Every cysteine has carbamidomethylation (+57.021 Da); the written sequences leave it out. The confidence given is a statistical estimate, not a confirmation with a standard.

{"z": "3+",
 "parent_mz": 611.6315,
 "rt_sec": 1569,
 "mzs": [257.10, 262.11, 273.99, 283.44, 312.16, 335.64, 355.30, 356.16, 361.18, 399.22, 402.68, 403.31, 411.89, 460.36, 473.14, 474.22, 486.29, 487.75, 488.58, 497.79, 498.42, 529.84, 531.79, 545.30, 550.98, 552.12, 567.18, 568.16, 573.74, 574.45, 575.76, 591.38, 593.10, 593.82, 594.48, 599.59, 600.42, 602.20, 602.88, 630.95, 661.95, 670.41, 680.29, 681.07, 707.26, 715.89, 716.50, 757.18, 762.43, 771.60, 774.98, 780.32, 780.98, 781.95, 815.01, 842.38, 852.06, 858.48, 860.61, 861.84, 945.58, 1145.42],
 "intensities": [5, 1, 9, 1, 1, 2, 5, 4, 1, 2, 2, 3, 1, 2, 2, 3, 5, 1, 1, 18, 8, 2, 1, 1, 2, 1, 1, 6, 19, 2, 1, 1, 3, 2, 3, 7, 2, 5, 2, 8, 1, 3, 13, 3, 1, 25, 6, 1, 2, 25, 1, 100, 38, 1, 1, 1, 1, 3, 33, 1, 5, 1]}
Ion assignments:
399.22  y3 +HSR
486.29  y4 +S
599.59  y5 +I
771.60  y7 +TA
858.48  y8 +S
945.58  y9 +S
630.95  y12++ +DSI
680.29  y13++ +V
715.89  y14++ +A
780.32  y15++ +E
860.61  y16++ +C
273.99  b2 +IC
403.31  b3 +E
474.22  b4 +A
573.74  y11++ or b11-H2O++
600.42  y5 iso1
Peptide: ICEAVDSISSTAISHSR
Est. probability: 99%
Elemental formula: C74H125N23O29S; Theoretical neutral mass: 1831.8734 Da; Precursor mass error: -0.4 ppm; Share of listed intensity explained: 63%; Cleavages seen: 11 of 16; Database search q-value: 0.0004; Protein's organism: Schizosaccharomyces pombe; Measured neutral mass: 1831.873 Da; Order not fixed by the main ion series: D6-I8, T11-A12, H15-R17

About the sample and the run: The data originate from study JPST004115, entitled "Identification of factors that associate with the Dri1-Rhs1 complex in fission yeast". The sample is from Schizosaccharomyces pombe. The study identifies fission yeast proteins that co-purify with the Dri1-Rhs1 complex, linked to ribosome biogenesis. Affinity purifications of the complex are compared with mock purifications in four replicates each, analysed by LC-MS. Digest: trypsin. The measurements were made on LTQ Orbitrap. The fragment scans are low resolution (about ±0.5 m/z).